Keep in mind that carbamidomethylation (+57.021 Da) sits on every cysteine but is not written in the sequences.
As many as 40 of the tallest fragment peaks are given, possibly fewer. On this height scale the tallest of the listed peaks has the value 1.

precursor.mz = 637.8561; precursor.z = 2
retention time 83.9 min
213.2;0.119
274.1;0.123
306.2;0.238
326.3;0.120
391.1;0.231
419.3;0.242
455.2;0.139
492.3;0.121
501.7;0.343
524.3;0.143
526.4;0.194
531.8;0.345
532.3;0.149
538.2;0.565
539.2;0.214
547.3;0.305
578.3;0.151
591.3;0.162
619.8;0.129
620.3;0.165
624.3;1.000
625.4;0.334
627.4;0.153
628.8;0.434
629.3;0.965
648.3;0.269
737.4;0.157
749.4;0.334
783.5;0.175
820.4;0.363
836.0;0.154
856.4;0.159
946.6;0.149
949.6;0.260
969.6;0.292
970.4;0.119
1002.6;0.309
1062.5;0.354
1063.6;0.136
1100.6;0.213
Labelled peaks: 306.2 y(2); 419.3 y(3); 547.3 y(4); 648.3 y(5); 749.4 y(6); 820.4 y(7); 949.6 y(8); 1062.5 y(9); 531.8 y(9) 2+; 213.2 b(2); 326.3 b(3); 455.2 b(4); 526.4 b(5); 627.4 b(6); 856.4 b(8); 969.6 b(9); 1100.6 b(10); 629.3 parent-H2O 2+; 970.4 b(9) isotope; 1063.6 y(9) isotope
Call: LVLEATTQLMR 0.99
Modified residues: none
Precursor mass error: -6.9 ppm
Intensity explained: 51%
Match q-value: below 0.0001
From protein: Cullin family profile domain-containing protein (AB1Y20_019847, A0AB34JW91)
Species: Prymnesium parvum
Residues the ladder does not order: L1-V2

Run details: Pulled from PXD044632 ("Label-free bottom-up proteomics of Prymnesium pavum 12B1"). Organism of origin: Prymnesium parvum. Sample details: strain: 12B1; material: lyophilized cell pellet; extract: tryptic peptides (urea/SDS lysate). Digested with trypsin. The instrument in this experiment was Orbitrap Fusion; ions were fragmented by CID. The fragment scans are low resolution (about ±0.5 m/z).